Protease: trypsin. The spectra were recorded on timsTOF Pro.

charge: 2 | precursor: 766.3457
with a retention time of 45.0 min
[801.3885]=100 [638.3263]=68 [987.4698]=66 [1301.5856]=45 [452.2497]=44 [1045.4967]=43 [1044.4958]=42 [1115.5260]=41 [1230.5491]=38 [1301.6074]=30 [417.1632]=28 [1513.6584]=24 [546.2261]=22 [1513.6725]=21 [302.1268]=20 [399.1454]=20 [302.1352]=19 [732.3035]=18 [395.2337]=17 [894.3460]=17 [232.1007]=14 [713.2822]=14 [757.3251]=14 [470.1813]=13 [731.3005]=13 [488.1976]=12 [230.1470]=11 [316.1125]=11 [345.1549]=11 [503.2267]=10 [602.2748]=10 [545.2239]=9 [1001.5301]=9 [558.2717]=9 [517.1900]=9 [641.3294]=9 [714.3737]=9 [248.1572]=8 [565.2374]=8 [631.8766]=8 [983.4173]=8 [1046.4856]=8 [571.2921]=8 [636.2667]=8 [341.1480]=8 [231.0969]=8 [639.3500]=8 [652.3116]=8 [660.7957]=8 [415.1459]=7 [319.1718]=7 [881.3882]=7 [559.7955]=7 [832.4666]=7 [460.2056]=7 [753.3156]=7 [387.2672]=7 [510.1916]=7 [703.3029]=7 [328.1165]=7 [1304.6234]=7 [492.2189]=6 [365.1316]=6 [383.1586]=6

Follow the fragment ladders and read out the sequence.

The precursor at m/z 766.3457, charge 2+, has a neutral mass of 1530.677 Da.

y series (read from the C-terminus; start 19.018, water plus a proton):
y2 248.1572: +229.1394 = a mass that would fit K + T
y3 395.2337: +147.0765 = F
y4 452.2497: +57.0160 = G
y5 638.3263: +186.0766 = W
y6 801.3885: +163.0622 = Y
y7 987.4698: +186.0813 = W
y8 1044.4958: +57.0260 = G
y9 1115.5260: +71.0302 = A
y10 1230.5491: +115.0231 = D
y11 1301.5856: +71.0365 = A
MH+ exceeds the last y ion by 230.10, corresponding to a mass that would fit E + T, or M + V

b ladder, starting at 1.007 for a proton, read from the N-terminus:
b2 231.0969: +230.0896 = a mass that would fit E + T, or M + V
b3 302.1352: +71.0383 = A
b4 417.1632: +115.0280 = D
b5 488.1976: +71.0344 = A
b6 545.2239: +57.0263 = G
b7 731.3005: +186.0766 = W
b8 894.3460: +163.0455 = Y

Combined: [230.0896]ADAGWYWGF[229.1394]. These steps give only the mass of each gap.

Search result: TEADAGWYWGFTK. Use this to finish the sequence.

TE weighs 230.090, for the gap of 230.0896.
TK weighs 229.143, for the gap of 229.1394.
The whole peptide comes to 1530.678 Da, against 1530.677 measured.

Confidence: secure
Labelled peaks: [(230.15, "y2-H2O"), (231.10, "b2"), (248.16, "y2"), (302.14, "b3"), (316.11, "internal EAD"), (395.23, "y3"), (399.15, "b4-H2O"), (417.16, "b4"), (452.25, "y4"), (460.21, "a5"), (470.18, "b5-H2O"), (488.20, "b5"), (545.22, "b6"), (558.27, "y9^2"), (638.33, "y5"), (703.30, "a7"), (713.28, "b7-H2O"), (731.30, "b7"), (801.39, "y6"), (894.35, "b8"), (987.47, "y7"), (1044.50, "y8"), (1045.50, "y8 iso1"), (1115.53, "y9"), (1230.55, "y10"), (1301.59, "y11")]